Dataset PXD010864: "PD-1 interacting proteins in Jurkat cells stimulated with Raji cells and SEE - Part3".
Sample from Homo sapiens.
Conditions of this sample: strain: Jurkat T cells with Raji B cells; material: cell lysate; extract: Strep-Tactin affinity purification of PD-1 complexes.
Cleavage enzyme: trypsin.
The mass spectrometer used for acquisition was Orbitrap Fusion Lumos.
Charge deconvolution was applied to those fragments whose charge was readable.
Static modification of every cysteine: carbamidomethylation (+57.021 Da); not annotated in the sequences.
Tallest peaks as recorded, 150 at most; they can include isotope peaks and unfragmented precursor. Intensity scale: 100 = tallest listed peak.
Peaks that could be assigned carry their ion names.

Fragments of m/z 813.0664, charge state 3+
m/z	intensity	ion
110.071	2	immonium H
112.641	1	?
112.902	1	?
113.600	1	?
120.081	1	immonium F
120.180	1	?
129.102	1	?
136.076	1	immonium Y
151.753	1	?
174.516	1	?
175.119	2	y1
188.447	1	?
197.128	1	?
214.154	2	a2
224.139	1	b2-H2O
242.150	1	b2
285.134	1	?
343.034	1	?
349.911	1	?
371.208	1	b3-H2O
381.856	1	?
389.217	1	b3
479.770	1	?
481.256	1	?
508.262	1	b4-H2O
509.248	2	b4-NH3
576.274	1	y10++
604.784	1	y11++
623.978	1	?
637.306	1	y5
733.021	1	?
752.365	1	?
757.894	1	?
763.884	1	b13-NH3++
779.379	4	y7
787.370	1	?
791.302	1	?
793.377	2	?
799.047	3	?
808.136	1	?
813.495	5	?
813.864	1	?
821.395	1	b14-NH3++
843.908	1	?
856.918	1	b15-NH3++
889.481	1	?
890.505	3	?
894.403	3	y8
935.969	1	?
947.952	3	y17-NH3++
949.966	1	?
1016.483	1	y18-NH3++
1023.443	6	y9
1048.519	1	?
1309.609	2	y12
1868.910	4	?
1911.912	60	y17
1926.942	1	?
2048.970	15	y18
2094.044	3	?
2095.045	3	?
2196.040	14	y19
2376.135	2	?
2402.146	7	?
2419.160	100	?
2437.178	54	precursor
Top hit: QLFHPEQLITGKEDAANNYAR + a sodium ion in place of a proton (+21.982 Da) (site open)
Confidence: 40%
Other candidates: none of these (60%)
Measured neutral mass: 2436.177 Da